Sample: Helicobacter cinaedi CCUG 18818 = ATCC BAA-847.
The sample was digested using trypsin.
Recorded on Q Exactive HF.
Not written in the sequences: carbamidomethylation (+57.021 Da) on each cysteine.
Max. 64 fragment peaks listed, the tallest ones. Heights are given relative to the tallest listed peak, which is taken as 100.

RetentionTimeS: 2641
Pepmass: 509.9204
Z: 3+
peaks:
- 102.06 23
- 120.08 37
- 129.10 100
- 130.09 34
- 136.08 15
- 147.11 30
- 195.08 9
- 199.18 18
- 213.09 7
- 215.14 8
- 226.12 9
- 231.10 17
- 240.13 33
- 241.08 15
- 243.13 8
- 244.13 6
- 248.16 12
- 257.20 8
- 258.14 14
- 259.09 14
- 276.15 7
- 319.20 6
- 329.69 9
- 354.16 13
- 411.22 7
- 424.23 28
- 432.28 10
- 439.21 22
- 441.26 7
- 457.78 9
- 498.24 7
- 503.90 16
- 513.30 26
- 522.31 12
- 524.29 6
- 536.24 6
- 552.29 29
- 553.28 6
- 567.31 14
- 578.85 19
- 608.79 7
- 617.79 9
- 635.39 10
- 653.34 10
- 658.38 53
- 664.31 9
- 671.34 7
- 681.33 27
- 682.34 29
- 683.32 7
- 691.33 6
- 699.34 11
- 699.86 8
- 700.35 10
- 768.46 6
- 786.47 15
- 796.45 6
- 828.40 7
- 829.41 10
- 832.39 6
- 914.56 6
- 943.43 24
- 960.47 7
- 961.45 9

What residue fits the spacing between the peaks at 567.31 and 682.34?
Gap 115.03: aspartate (D), residue mass 115.03.

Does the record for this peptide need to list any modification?
No modification to report.

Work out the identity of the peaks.
147.11 y1 +K
276.15 y2 +E
439.21 y3 +Y
567.31 y4 +K
682.34 y5 +D
829.41 y6 +F
671.34 y10^2+
699.86 y11^2+ +G
699.34 b6
691.33 b11^2+
129.10 y1-H2O
130.09 y1-NH3
424.23 b4-H2O
552.29 b5-H2O
681.33 b6-H2O
828.40 b7-H2O
943.43 b8-H2O
617.79 b10-H2O^2+
102.06 a1
258.14 a3
244.13 int. DK
441.26 int. GVRQ
120.08 imm. F
136.08 imm. Y

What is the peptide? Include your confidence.
EGVRQEFDKYEK
Estimated confidence: confident
Likely co-fragmented peptide: EELIEKKPELATK/3 at m/z 509.96, with y2 248.16, b2 259.09, y3 319.20, y4 432.28, y6 658.38, y7 786.47, y8 914.56